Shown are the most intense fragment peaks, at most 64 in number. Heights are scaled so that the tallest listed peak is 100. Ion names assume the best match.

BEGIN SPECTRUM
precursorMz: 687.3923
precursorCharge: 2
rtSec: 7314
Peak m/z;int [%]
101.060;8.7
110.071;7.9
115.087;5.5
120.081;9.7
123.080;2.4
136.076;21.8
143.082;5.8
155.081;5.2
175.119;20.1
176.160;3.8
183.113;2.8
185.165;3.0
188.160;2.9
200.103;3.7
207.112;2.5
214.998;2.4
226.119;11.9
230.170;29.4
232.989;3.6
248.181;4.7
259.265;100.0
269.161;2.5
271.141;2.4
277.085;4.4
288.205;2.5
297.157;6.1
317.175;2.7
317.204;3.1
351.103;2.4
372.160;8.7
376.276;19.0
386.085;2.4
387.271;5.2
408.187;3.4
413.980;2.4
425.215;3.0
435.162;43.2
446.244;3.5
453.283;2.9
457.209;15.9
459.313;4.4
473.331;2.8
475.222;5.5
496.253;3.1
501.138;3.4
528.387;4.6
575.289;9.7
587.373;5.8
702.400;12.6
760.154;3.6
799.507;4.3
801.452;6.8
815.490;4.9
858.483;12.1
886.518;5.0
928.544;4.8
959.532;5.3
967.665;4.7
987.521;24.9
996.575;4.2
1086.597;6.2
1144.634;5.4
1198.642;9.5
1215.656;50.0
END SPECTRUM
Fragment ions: 175.119 (y1 +R), 288.205 (y2 +L), 387.271 (y3 +V), 799.507 (y7), 928.544 (y8 +E), 317.204 (b1 +[TMT6plex]-S), 446.244 (b2 +E), 575.289 (b3 +E), 801.452 (b5 +LI), 858.483 (b6 +G), 987.521 (b7 +E), 1086.597 (b8 +V), 959.532 (a7), 230.170 (whole tag)
Call: [TMT6plex]-SEELIGEVLR - 0.90
Modified residues: a TMT 6/10/11-plex tag on the N-terminus; Theoretical neutral mass: 1372.7765 Da; Bond coverage: 8 of 9; Protein: Aldo-keto reductase IolS (iolS, P46336); Measured neutral mass: 1372.770 Da; Order not fixed by the main ion series: none

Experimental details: Source organism: Bacillus subtilis PY79. Recorded for this sample: strain: PY79; material: mature spores; extract: high pH reversed-phase peptide fraction; fraction: 2. Peptides were generated by digestion with trypsin. For these measurements the instrument was Orbitrap Fusion.